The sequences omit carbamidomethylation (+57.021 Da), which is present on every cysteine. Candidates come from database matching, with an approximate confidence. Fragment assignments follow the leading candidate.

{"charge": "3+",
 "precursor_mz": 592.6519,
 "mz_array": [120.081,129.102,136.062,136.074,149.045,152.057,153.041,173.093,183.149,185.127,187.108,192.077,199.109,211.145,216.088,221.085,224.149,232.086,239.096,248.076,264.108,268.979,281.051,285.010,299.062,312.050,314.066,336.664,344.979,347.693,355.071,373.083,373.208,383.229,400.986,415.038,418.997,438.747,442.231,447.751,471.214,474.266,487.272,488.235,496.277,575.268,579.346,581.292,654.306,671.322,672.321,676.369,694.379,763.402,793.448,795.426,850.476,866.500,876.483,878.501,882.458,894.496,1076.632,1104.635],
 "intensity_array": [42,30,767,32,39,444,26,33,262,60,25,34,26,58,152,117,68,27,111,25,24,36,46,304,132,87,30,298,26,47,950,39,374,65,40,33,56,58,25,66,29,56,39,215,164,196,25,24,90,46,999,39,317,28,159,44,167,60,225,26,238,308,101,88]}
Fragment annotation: {"183.149": "int PI-CO", "185.127": "y1", "187.108": "y3^2", "199.109": "int TP", "211.145": "int PI", "336.664": "y6^2", "347.693": "b6^2", "373.208": "y3", "438.747": "b8-H2O^2", "447.751": "b8^2", "471.214": "y4-NH3", "487.272": "b9-H2O^2", "488.235": "y4", "496.277": "b9^2", "575.268": "y5", "579.346": "b5", "654.306": "y6-H2O", "672.321": "y6", "676.369": "b6-H2O", "694.379": "b6", "793.448": "b7", "866.500": "a8", "876.483": "b8-H2O", "882.458": "y8", "894.496": "b8", "1076.632": "a10", "1104.635": "b10"}
Plausible peptides:
1. IGR[+10.0083]IEDVTPIPSDSTR[+10.0083]	very high
Elemental formula: C62[13C]12H126N14[15N]8O27
Monoisotopic mass: 1774.9328 Da
Share of listed intensity explained: 52%
Species: Homo sapiens
Precursor neutral mass: 1774.934 Da

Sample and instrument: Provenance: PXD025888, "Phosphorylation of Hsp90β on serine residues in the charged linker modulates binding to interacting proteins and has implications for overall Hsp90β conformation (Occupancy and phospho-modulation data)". Species sampled: Homo sapiens. Run on Orbitrap Fusion.